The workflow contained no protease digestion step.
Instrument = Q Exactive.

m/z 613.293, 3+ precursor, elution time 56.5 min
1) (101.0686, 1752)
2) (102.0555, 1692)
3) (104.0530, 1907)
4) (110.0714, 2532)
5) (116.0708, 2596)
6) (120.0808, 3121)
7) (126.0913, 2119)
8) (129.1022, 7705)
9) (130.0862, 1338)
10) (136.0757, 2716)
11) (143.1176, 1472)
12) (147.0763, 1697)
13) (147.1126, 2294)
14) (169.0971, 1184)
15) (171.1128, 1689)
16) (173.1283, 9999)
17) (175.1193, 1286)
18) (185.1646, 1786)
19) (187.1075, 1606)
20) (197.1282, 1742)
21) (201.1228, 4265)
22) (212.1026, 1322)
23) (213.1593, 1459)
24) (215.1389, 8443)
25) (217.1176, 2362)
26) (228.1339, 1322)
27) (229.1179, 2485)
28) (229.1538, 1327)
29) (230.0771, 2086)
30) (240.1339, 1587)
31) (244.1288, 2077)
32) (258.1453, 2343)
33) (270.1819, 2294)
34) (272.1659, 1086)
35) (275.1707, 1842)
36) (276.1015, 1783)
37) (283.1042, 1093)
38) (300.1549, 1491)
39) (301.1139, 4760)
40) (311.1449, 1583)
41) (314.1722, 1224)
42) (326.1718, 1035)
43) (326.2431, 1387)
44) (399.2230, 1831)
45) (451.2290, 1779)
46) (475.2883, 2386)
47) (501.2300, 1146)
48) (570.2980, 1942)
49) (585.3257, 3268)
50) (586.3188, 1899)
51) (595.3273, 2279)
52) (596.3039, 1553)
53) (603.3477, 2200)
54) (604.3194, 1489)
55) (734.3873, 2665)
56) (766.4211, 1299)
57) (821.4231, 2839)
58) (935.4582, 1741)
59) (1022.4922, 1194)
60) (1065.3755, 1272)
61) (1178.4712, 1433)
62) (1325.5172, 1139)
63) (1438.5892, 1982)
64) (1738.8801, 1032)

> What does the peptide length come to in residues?
17 residues long.

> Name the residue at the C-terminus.
That is lysine (K).

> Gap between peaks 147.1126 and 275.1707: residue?
Peak-to-peak difference 128.0581; matches glutamine (Q), residue mass 128.0586.

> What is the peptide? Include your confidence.
SLNDALDSSNSMQTVQK (99%)

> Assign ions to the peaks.
mz,ion
104.05,imm M
129.10,y1-H2O
130.09,y1-NH3
147.11,y1
173.13,a2
201.12,b2
258.15,y2-NH3
275.17,y2
300.15,int(DAL)
301.11,int(NDA)
475.29,y4
501.23,b5
586.32,y5-NH3
596.30,b6-H2O
603.35,y5
734.39,y6
821.42,y7
935.46,y8
1022.49,y9

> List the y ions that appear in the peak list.
y1, y2, y4, y5, y6, y7, y8 and y9.